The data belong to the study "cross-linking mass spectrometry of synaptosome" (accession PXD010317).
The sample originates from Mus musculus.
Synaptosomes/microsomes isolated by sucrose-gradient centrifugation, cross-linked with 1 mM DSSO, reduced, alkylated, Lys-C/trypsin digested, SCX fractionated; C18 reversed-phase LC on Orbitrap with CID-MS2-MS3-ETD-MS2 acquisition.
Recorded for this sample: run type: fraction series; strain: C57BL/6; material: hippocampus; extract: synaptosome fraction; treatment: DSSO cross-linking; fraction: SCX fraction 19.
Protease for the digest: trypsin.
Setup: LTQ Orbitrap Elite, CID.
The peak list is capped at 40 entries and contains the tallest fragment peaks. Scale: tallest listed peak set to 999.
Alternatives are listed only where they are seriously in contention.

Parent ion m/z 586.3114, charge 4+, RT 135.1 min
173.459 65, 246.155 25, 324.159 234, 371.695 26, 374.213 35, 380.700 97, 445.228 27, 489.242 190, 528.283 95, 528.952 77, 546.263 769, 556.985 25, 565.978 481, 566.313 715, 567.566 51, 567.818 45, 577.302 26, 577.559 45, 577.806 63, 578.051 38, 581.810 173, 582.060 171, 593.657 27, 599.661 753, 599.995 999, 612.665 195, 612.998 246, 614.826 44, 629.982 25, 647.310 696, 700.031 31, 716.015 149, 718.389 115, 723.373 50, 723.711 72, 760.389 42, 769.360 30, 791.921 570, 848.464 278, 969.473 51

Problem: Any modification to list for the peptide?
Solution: Modifications to report: none.

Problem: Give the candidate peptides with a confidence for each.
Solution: HDQQFLSLKPIAGFITGDQAR (almost certain, 99%)

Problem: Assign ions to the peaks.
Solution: 246.155 y2, 324.159 y6^2, 371.695 y7-18^2, 374.213 y3, 380.700 y7^2, 445.228 y8-18^2, 489.242 y4, 528.283 b14^3, 546.263 y5, 565.978 b15^3, 566.313 b15^3 13C, 581.810 parent-18^4, 582.060 parent-17^4, 599.661 b16^3, 599.995 b16^3 13C, 614.826 y12-17^2, 647.310 y6, 718.389 b13^2, 723.373 b20^3, 723.711 b20^3 13C, 760.389 y7, 769.360 b6, 791.921 b14^2, 848.464 b15^2, 969.473 b8

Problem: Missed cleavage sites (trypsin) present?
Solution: No missed sites.

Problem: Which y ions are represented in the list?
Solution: y2, y3, y4, y5, y6 and y7.